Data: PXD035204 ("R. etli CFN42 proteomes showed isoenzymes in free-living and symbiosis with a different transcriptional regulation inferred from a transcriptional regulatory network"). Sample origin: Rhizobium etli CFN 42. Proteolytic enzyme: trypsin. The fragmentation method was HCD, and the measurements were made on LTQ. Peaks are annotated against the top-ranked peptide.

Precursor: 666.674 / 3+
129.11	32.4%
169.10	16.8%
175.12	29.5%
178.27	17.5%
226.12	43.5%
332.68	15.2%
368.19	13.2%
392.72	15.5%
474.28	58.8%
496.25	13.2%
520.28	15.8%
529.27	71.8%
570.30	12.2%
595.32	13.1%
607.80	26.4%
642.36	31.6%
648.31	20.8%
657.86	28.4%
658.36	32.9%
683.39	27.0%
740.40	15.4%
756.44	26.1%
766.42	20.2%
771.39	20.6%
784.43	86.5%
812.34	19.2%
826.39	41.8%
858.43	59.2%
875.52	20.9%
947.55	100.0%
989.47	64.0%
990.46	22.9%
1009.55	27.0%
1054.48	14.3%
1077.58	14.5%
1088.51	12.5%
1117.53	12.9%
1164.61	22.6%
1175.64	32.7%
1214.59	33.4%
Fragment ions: y1 = 175.12 | internal-PQ = 226.12 | b8(2+) = 392.72 | y4 = 529.27 | b6 = 570.30 | y10(2+) = 607.80 | y5 = 642.36 | b7 = 683.39 | a8 = 756.44 | b8-18 = 766.42 | b8 = 784.43 | y7 = 858.43 | y8 = 989.47 | b10 = 1009.55 | y9 = 1117.53 | y10 = 1214.59
Suggested sequence: ARPGSTITPQMSELPQER (near certain, 99%)
Modifications: none
Molecular formula: C83H140N26O29S
Share of listed intensity explained: 49%
Backbone bonds with an ion: 9 of 17
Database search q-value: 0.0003
Order taken from the database: A1-T6, S12-E13, P15-E17